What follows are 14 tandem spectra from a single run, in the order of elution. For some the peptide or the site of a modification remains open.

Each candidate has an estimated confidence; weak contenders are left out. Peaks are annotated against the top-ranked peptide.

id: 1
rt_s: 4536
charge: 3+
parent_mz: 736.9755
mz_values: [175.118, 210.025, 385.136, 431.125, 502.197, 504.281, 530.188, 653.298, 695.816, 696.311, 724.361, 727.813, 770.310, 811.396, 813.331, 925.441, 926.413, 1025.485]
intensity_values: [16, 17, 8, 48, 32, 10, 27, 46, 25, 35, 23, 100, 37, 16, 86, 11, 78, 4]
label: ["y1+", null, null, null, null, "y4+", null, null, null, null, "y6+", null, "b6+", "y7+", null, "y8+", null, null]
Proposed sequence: LTHC(cam)EEPGDDENSGYTLDR picked at isotope +1 (very likely)

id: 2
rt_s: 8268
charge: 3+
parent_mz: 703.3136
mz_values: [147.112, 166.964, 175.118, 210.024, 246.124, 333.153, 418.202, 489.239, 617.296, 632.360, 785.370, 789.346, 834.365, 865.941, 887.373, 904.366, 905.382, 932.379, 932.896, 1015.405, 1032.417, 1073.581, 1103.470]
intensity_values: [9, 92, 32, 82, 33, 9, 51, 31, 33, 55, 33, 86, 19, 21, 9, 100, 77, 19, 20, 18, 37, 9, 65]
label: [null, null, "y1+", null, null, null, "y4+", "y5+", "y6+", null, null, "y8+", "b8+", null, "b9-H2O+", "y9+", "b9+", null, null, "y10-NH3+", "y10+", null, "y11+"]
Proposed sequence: QSDLDAFGAVAQDGDQAGADR picked at isotope +1 (near certain)

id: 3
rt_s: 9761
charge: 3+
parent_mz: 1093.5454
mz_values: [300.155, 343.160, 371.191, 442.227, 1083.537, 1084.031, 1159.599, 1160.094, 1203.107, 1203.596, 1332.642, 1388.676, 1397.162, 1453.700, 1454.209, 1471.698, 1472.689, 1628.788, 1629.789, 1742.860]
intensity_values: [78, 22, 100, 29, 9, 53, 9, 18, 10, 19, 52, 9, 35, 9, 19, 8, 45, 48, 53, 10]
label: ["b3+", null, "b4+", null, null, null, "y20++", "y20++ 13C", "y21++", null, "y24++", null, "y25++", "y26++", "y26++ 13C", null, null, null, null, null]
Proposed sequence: DALAIEGSDSPYVNILVARPDNKDSDDMKK picked at isotope +2 (toss-up)

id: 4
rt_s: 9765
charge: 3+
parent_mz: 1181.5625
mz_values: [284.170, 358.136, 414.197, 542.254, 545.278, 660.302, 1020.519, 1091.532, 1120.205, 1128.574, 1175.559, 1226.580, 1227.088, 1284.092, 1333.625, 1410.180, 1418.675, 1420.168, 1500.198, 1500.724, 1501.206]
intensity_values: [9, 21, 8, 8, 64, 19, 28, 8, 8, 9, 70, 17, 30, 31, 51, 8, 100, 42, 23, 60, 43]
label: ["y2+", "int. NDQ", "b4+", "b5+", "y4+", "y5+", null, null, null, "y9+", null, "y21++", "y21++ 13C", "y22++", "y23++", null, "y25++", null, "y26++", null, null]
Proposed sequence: AINDQYGIVN(deam)GHVETVHSFTNDQNLIDNFHK picked at isotope +2 (very likely)

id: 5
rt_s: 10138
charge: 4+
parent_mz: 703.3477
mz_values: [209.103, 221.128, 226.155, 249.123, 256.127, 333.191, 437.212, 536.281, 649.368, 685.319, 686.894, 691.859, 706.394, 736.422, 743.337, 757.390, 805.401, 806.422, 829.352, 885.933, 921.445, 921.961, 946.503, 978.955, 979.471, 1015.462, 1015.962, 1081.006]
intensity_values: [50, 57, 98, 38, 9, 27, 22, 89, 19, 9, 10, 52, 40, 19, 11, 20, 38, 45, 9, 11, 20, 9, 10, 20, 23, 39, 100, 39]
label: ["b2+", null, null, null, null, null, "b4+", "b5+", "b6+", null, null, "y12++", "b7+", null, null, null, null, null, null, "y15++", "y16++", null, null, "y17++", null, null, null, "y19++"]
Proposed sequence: HAVEVLGFDAC(cam)LDHRAPDFAEQLAK picked at isotope +1 (very likely)

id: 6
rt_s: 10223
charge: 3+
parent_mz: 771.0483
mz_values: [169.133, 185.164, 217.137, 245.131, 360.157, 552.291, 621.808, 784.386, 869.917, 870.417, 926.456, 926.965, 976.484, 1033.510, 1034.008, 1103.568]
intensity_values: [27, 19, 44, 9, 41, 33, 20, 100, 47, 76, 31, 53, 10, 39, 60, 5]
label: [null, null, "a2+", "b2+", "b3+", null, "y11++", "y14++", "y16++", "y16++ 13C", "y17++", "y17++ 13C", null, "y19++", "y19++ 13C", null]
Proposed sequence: IMDVLGNPIDEAGPIGEEERR picked at isotope +1 (toss-up); or IMDVLGN(deam)PIDEAGPIGEEERR (long shot)
Deamidation and a 13C precursor both add about 1 Da.

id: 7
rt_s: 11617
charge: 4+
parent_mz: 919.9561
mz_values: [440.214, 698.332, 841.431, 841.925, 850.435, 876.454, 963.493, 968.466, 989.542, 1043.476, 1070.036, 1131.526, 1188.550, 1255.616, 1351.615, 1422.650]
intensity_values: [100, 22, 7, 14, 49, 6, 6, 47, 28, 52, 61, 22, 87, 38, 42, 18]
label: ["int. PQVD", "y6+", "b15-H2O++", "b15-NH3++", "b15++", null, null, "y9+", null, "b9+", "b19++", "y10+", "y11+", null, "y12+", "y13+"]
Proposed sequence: HTVNSEFDIKQISSLPQVDIAYGYGNVTDTAYK picked at isotope +3 (very likely)

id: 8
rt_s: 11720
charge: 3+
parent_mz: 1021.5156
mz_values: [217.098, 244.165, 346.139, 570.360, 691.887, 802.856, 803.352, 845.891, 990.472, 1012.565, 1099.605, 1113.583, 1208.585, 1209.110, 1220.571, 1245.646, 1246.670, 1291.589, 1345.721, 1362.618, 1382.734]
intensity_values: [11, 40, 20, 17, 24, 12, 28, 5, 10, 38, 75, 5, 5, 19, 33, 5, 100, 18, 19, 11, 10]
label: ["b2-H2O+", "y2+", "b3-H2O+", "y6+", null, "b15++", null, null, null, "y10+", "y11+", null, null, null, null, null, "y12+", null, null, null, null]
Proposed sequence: FSEPDVDDKGNITEGLVFSN(deam)EVVGGVIPK (very likely)

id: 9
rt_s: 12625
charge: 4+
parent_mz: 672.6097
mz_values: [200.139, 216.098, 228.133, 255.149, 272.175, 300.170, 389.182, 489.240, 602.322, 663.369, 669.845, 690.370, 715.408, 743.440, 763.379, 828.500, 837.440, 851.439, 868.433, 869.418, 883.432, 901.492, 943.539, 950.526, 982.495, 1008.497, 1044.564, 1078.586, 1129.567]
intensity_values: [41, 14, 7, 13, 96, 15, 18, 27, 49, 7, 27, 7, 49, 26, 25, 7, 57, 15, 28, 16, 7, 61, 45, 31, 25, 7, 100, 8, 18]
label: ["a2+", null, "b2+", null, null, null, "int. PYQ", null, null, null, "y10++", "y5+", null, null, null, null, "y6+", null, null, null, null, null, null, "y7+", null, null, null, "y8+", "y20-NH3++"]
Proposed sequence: QVLASEVAAHAGTIPYQIFC(cam)NLKR picked at isotope +1 (very likely)

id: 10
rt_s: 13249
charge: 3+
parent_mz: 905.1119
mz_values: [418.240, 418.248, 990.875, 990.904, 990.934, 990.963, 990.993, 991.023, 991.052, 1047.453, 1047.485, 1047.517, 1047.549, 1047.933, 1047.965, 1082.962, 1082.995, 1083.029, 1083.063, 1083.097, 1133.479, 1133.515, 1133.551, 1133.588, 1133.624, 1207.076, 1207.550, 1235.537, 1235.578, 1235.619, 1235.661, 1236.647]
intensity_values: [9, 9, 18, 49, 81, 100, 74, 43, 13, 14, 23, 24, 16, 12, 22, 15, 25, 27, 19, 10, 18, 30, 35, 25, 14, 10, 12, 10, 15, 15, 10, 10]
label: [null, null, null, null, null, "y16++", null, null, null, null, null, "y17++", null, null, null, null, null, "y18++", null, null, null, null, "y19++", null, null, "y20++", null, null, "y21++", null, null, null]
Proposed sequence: AGLGFTALPSMFC(cam)EEELERGELVR picked at isotope +2 (very likely)

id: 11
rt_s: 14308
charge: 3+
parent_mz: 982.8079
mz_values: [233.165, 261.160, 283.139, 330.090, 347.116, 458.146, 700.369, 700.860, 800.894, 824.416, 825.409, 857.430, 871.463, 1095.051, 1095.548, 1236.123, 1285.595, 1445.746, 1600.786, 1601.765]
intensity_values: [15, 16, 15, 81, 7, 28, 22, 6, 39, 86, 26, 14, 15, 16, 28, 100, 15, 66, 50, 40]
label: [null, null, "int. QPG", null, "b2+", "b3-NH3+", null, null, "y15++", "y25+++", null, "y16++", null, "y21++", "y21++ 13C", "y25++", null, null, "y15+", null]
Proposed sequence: C(cam)WQPGGAGTGFLLPEHLDAQMYAGGIAK picked at isotope +1 (toss-up)

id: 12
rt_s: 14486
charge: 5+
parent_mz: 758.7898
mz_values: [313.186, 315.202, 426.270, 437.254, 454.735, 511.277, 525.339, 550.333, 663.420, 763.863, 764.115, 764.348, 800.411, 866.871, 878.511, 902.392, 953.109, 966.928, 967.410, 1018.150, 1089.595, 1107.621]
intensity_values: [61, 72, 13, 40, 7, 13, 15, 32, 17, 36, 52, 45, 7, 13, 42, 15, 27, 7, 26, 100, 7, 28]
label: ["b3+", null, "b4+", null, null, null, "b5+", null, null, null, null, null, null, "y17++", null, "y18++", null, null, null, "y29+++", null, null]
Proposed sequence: IAQLVLVPVVQAHFEIVEAFDESQRGAGGFGHSGSH picked at isotope +1 (toss-up)

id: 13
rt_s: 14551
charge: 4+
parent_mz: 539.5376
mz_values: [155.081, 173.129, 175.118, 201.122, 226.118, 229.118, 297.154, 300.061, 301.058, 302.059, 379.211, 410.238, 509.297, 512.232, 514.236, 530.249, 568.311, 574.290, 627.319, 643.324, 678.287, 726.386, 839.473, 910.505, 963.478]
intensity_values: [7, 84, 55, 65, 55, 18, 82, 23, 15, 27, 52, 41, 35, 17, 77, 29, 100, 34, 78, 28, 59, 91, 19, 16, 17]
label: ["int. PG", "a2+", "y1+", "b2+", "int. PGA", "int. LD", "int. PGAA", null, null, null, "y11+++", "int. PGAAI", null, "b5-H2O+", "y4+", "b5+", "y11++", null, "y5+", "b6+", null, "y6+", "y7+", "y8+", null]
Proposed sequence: SLEEALLDFPGAAIVISHDR picked at isotope +2 (near certain)

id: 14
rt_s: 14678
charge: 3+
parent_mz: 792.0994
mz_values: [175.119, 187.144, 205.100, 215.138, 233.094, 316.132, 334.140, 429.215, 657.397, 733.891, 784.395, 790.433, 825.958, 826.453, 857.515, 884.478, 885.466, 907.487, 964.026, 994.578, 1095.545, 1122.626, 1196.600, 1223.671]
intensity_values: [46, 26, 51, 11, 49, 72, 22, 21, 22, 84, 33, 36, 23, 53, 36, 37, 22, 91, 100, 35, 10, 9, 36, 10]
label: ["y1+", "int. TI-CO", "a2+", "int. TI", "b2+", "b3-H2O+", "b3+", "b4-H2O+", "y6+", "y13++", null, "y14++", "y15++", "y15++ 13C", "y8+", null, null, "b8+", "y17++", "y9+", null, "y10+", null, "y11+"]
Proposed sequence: TMTILYALGWTQHSIGAQIIR picked at isotope +1 (near certain)

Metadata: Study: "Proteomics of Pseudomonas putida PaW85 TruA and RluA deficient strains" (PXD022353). Sample species: Pseudomonas putida KT2440. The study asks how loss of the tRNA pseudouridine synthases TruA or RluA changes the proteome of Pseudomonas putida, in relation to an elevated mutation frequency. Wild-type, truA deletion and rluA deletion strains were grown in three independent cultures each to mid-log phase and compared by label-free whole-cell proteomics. Sample details: strain: PaW85 (KT2440 isogenic); material: whole cells; genotype: wild type; medium: M9 glucose + casamino acids; time: mid-log phase. Cleaved with trypsin. Recorded on LTQ Orbitrap XL.